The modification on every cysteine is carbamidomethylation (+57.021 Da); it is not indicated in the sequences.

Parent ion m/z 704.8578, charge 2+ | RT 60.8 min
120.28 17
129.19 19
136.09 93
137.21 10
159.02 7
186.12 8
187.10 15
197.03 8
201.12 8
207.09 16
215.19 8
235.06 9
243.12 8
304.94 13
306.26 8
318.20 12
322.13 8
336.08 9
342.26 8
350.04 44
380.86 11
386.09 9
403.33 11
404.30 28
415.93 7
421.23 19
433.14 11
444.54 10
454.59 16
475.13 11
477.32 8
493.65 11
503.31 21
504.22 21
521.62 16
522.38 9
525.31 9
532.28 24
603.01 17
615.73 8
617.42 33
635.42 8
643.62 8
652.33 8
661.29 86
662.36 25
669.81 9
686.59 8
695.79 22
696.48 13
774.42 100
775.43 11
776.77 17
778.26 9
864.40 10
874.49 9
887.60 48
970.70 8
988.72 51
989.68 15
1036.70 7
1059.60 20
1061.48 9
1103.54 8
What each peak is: 774.42 = y7, 136.09 = Y immonium, 661.29 = y6, 988.72 = y9, 887.60 = y8, 350.04 = b3, 404.30 = y4, 662.36 = y6 isotope, 532.28 = y5, 695.79 = parent-H2O++, 504.22 = b5-H2O, 1059.60 = y10, 421.23 = b4, 989.68 = y9 isotope, 187.10 = b2, 775.43 = y7 isotope, 444.54 = y8++, 322.13 = a3, 635.42 = b6, 970.70 = y9-H2O, 159.02 = a2
Leading candidate: DAYATLIEQGTAR
Chance of being right: 99%
Other candidates: none
Chemical formula: C60H97N17O22
Theoretical neutral mass: 1407.6994 Da
Explained intensity: 58%
Bond coverage: 8 of 12
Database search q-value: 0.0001
Precursor neutral mass: 1407.701 Da
Stretches of unproven order: D1-A2, G10-R13

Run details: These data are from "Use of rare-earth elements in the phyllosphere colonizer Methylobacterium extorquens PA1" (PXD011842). Sample origin: Methylorubrum extorquens PA1. For digestion, trypsin was used. These are HCD spectra acquired on Orbitrap Fusion. Fragment masses are of low resolution, good to about 0.5 m/z.